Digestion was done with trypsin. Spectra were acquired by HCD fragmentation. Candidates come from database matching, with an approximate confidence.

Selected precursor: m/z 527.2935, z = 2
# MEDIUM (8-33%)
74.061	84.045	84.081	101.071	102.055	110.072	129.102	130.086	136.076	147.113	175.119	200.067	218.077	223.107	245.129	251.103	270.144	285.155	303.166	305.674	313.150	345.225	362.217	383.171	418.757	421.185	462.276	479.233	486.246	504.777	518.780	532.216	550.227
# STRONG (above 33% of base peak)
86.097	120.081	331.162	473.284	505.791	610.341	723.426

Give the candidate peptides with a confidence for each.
{"[+43.0058]-SSLIHQGIR": 0.99}

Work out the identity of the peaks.
84.045 imm(Q-NH3); 86.097 imm(L/I); 101.071 imm(Q); 110.072 imm(H); 175.119 y1; 200.067 b2-H2O; 218.077 b2; 303.166 a3; 305.674 y5^2; 313.150 b3-H2O; 331.162 b3; 345.225 y3; 362.217 y6^2; 418.757 y7^2; 462.276 y8^2; 473.284 y4; 518.780 precursor-NH3^2; 610.341 y5; 723.426 y6

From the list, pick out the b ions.
b2 and b3.

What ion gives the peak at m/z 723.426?
Assignment for m/z 723.426: y6, i.e. the last 6 residues (IHQGIR), charge 1+.

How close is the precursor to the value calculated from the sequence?
Error -0.2 ppm vs. calculated m/z 527.2936.